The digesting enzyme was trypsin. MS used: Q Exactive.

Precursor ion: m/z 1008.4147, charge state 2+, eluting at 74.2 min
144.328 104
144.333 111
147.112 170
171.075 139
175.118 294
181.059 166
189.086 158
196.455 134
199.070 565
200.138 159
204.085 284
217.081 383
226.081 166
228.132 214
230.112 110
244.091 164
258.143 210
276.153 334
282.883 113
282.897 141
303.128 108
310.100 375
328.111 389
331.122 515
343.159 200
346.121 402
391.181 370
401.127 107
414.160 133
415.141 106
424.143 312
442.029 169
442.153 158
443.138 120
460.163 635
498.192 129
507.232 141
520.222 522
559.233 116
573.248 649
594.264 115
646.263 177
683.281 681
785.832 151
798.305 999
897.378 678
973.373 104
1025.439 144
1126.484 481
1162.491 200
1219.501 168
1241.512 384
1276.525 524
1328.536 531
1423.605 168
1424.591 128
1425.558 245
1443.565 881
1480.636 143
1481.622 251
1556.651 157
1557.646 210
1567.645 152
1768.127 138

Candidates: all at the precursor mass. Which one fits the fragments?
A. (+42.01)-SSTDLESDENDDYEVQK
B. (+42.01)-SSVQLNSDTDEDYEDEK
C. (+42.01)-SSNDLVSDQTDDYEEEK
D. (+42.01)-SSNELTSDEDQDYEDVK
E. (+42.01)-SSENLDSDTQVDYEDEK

E - (+42.01)-SSENLDSDTQVDYEDEK.

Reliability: 0.99
Matched peaks: y1 147.112, y2 276.153, y3 391.181, y4 520.222, y5 683.281, y6 798.305, y7 897.378, y8 1025.439, y9 1126.484, y10 1241.512, y11 1328.536, y12 1443.565, y13 1556.651, b2 217.081, b3 346.121, b4 460.163, b5 573.248, y2-H2O 258.143, y12-H2O 1425.558, b2-H2O 199.070, b3-H2O 328.111, b4-H2O 442.153, b4-NH3 443.138, b9-H2O 973.373, a2 189.086, NL-CO internal 200.138, EN-H2O internal 226.081, NL internal 228.132, TQ internal 230.112, EN internal 244.091, SEN internal 331.122, NLD internal 343.159, y13 iso1 1557.646